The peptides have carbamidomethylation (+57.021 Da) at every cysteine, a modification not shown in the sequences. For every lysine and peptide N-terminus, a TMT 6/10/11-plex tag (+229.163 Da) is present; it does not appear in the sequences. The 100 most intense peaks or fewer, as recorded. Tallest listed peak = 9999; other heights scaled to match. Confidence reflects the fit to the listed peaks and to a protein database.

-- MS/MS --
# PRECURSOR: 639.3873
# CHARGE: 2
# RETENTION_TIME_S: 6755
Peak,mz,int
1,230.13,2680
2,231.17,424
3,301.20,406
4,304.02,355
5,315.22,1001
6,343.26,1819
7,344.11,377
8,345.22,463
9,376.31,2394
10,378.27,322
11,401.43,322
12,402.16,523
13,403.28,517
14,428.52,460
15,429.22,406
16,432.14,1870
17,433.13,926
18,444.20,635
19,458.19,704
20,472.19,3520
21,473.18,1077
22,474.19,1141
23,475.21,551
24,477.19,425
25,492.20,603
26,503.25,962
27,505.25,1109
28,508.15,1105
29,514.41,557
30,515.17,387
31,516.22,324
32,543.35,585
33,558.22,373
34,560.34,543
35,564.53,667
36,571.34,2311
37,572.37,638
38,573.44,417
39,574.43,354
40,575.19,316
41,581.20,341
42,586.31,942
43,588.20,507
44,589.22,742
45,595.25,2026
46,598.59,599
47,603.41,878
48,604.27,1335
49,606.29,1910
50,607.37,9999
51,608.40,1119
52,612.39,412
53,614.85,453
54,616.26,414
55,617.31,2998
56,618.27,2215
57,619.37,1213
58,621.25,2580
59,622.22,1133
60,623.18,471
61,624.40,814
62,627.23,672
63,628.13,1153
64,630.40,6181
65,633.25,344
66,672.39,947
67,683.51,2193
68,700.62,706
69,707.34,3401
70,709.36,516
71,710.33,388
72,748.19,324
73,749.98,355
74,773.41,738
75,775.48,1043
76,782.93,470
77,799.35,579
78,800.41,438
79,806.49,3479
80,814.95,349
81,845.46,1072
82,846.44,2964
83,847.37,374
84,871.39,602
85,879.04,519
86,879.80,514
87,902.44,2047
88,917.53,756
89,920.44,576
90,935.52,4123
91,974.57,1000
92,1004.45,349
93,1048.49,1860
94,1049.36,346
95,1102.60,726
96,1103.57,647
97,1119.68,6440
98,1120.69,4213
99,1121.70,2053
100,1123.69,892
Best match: IEVTTEK (99%)
Modified residues: only the fixed ones; Elemental formula: C51[13C]8H102N10[15N]2O18; Calculated monoisotopic mass: 1276.7644 Da; Matched intensity: 31%; Bonds covered: 6 of 6; From protein: Inter-alpha-trypsin inhibitor heavy chain H3 (Itih3, Q63416); Position in protein: 720-726; Protein's organism: Rattus norvegicus; Precursor neutral mass: 1276.760 Da; Order not shown by the fragments: none
Fragment annotation: 315.22: a1, 343.26: b1, 376.31: y1, 444.20: a2, 472.19: b2, 473.18: b2 iso1, 505.25: y2, 543.35: a3, 571.34: b3, 572.37: b3 iso1, 606.29: y3, 630.40: parent-H2O 2+, 672.39: b4, 707.34: y4, 773.41: b5, 806.49: y5, 902.44: b6, 917.53: y6-H2O, 935.52: y6

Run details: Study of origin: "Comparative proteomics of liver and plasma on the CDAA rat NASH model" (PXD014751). organism=Rattus norvegicus. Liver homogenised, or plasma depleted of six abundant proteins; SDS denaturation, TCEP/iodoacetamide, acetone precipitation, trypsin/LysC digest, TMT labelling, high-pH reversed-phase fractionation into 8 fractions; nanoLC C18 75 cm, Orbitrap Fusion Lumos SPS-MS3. Sample details: strain: Han Wistar (RjHan:WI); time: 12 weeks on diet; diet: CDAA and CSAA animals mixed in one TMT plex. The proteins were cleaved with trypsin. The mass spectrometer used was Orbitrap Fusion Lumos, with CID as the fragmentation method. Fragment tolerance: 0.5 m/z.